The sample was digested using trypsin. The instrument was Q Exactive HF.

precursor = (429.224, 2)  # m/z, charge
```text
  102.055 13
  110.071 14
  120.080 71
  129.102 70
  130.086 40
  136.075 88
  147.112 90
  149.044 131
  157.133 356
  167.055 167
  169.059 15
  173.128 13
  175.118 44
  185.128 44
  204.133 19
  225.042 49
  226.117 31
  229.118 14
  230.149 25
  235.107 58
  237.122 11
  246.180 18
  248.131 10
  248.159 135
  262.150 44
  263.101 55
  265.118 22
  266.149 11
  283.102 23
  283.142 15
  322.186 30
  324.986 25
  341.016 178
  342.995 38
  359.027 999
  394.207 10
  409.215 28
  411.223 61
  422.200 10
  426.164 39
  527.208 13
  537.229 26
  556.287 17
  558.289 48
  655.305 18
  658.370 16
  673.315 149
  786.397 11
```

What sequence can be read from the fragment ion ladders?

Converting the precursor at m/z 429.224 (2+) to neutral mass gives 856.433 Da.

y ions read from the C-terminal end; the starting point is water plus a proton (19.018):
y1 147.112: +128.094 = K
y2 248.159: +101.047 = T
y3 411.223: +163.064 = Y
y4 558.289: +147.066 = F
y5 673.315: +115.026 = D
y6 786.397: +113.082 = L/I
From the last y ion to the whole peptide (MH+): 71.04 = A

The matched peptide reads AIDFYTK and has a calculated mass of 856.433 Da. Caveat: nothing in these steps tells L from I.

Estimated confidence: secure
Assignments:
147.112: y1 +K
248.159: y2 +T
411.223: y3 +Y
558.289: y4 +F
673.315: y5 +D
786.397: y6 +I
185.128: b2 +AI
129.102: y1-18
130.086: y1-17
230.149: y2-18
655.305: y5-18
157.133: a2
426.164: DFY internal
527.208: DFYT internal
120.080: immonium F
136.075: immonium Y